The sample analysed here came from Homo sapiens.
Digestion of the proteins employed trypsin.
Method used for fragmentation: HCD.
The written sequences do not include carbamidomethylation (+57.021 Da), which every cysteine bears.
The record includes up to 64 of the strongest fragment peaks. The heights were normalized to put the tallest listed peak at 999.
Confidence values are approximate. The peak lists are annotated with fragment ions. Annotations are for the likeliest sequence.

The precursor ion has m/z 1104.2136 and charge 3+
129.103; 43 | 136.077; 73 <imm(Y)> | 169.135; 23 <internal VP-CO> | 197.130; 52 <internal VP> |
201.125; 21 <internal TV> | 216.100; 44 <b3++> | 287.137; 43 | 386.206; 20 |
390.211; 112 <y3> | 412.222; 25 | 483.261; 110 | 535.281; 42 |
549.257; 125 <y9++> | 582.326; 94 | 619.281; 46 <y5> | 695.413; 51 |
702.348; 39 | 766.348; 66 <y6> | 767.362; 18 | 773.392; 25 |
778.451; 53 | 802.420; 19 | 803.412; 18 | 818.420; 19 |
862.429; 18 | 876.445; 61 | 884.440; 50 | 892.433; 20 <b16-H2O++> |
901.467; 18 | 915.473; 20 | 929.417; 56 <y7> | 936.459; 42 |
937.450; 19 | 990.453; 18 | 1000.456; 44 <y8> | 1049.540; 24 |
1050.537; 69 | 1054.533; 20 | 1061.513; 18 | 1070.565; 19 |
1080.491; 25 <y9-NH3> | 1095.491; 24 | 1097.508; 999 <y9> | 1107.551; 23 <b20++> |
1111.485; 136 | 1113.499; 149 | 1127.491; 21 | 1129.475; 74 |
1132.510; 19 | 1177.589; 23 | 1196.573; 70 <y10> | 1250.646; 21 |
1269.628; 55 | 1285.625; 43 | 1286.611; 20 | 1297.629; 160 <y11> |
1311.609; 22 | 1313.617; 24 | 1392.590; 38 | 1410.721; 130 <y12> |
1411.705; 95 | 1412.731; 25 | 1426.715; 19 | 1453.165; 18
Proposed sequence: [Acetyl]-MKETAENYLGHTAKNAVITVPAYFNDSQR
Conf.: 90%
Elemental formula: C145H224N40O47S
Calculated mass: 3309.6088 Da
Matched intensity: 53%
Bonds covered: 10 of 28
Protein's organism: Homo sapiens
Measured neutral mass: 3309.619 Da